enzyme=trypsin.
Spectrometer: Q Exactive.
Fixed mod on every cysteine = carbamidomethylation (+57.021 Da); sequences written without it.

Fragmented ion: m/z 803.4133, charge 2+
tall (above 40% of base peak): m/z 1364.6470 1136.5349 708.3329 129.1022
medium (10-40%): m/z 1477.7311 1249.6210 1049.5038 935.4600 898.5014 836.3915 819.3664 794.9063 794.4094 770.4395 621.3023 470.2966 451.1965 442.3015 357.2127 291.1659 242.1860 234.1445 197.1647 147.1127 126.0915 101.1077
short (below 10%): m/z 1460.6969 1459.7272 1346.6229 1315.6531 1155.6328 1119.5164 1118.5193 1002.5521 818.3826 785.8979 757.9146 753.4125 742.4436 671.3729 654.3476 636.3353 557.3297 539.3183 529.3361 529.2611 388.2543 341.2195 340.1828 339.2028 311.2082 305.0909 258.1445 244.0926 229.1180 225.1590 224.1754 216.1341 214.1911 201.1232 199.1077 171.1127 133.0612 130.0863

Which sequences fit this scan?
- KLDLSNVQSK(ac)CGSK	high, 90%

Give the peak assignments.
a1 at 101.1077; imm(K(ac)-NH3) at 126.0915; y1-H2O at 129.1022; y1-NH3 at 130.0863; y1 at 147.1127; LS internal at 201.1232; a2 at 214.1911; y2-H2O at 216.1341; b2-H2O at 224.1754; b2-NH3 at 225.1590; LD internal at 229.1180; y2 at 234.1445; b2 at 242.1860; SK(ac) internal at 258.1445; y3 at 291.1659; CGS internal at 305.0909; b3-H2O at 339.2028; b3-NH3 at 340.1828; b3 at 357.2127; a4 at 442.3015; y4 at 451.1965; b4 at 470.2966; a5 at 529.3361; b5-H2O at 539.3183; b5 at 557.3297; y5 at 621.3023; b6-NH3 at 654.3476; b6 at 671.3729; y6 at 708.3329; a7 at 742.4436; b7-NH3 at 753.4125; b7 at 770.4395; parent-H2O 2+ at 794.4094; parent-NH3 2+ at 794.9063; y7-H2O at 818.3826; y7-NH3 at 819.3664; y7 at 836.3915; b8 at 898.5014; y8 at 935.4600; y9 at 1049.5038; y10-H2O at 1118.5193; y10-NH3 at 1119.5164; y10 at 1136.5349; b10 at 1155.6328; y11 at 1249.6210; y12 at 1364.6470; b13 at 1459.7272; y13-NH3 at 1460.6969; y13 at 1477.7311

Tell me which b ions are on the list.
b2, b3, b4, b5, b6, b7, b8, b10 and b13.

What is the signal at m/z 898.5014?
The annotation at m/z 898.5014 is b8, which stands for the first 8 residues (KLDLSNVQ), charge 1+.

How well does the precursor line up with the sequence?
The theoretical m/z is 803.4169, which gives an error of -4.5 ppm.

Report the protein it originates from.
Microtubule-associated protein tau (MAPT, P10636), residues 598 to 611.